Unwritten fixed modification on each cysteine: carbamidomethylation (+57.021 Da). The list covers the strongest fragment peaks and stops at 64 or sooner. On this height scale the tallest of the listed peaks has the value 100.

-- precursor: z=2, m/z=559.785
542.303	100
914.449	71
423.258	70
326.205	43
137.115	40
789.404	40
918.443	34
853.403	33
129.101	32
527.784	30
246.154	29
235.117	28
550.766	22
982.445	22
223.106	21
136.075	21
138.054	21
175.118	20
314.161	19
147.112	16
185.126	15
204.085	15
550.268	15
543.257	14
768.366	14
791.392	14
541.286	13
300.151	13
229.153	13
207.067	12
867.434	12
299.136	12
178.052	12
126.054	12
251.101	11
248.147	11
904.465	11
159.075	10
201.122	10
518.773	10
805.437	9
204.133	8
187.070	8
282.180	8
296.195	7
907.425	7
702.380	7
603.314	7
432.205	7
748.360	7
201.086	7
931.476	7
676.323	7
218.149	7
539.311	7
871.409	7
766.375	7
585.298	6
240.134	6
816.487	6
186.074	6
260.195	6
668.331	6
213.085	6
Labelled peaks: 185.126 is y1 +R(+10), 603.314 is y5, 766.375 is y6 +Y, 853.403 is y7 +S, 982.445 is y8 +E, 539.311 is y5-CH4SO, 585.298 is y5-H2O, 702.380 is y6-CH4SO, 748.360 is y6-H2O, 789.404 is y7-CH4SO, 918.443 is y8-CH4SO, 248.147 is b2-H2O, 527.784 is p-CH4SO++, 136.075 is imm(Y)
Peptide call: K(+8)ESYSALM(ox)R(+10), probability 0.90
Modifications: a heavy SILAC label on K1, oxidation on M8 and a heavy SILAC label on R9
Chemical formula: C34[13C]12H77N7[15N]6O16S
Theoretical neutral mass: 1117.5557 Da
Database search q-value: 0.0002

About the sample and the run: Source organism: Homo sapiens. Sample conditions: strain: PC-3; material: cells; extract: streptavidin pull-down of APEX-biotinylated proteins; silac mix: light empty-vector APEX control and heavy APEX-G3BP1. Protein digestion was performed with trypsin. Instrument and fragmentation method: Orbitrap Fusion Lumos, HCD.